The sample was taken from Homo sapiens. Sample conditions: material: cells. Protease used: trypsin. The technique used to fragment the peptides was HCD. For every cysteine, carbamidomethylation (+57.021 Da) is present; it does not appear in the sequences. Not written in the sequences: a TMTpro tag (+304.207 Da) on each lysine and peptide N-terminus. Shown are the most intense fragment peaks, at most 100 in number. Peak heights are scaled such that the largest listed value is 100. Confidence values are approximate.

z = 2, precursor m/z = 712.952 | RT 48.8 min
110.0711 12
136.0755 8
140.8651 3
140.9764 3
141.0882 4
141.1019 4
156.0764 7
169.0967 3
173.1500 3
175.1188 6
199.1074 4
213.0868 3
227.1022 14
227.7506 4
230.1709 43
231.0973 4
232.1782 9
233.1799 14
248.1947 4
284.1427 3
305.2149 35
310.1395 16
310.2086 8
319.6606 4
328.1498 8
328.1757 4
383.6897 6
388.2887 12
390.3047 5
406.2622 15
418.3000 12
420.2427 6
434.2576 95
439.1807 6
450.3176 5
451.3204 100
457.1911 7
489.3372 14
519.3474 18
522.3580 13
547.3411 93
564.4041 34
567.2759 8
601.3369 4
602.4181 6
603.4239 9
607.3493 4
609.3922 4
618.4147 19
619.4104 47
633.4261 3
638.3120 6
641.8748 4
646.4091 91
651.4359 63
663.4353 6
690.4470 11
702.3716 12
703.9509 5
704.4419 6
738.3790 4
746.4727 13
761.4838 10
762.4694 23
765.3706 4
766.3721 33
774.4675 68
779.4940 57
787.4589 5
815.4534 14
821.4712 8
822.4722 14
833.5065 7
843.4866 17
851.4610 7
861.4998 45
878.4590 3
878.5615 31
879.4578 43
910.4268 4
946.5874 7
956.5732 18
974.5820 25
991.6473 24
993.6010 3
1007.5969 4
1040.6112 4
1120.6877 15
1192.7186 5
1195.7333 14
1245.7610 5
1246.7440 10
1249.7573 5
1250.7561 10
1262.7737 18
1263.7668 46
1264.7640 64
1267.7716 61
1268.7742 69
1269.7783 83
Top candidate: EIVQSLK - 0.60; alternatively ELVQSLK - 0.35
Peak labels (first sequence):
* 305.2149 = tag ion
* 406.2622 = a1
* 434.2576 = b1
* 451.3204 = y1
* 519.3474 = a2
* 547.3411 = b2
* 564.4041 = y2
* 618.4147 = a3
* 633.4261 = y3-H2O
* 646.4091 = b3
* 651.4359 = y3
* 703.9509 = precursor-H2O++
* 704.4419 = precursor-NH3++
* 746.4727 = a4
* 761.4838 = y4-H2O
* 762.4694 = y4-NH3
* 774.4675 = b4
* 779.4940 = y4
* 833.5065 = a5
* 843.4866 = b5-H2O
* 861.4998 = b5
* 878.5615 = y5
* 946.5874 = a6
* 956.5732 = b6-H2O
* 974.5820 = b6
* 991.6473 = y6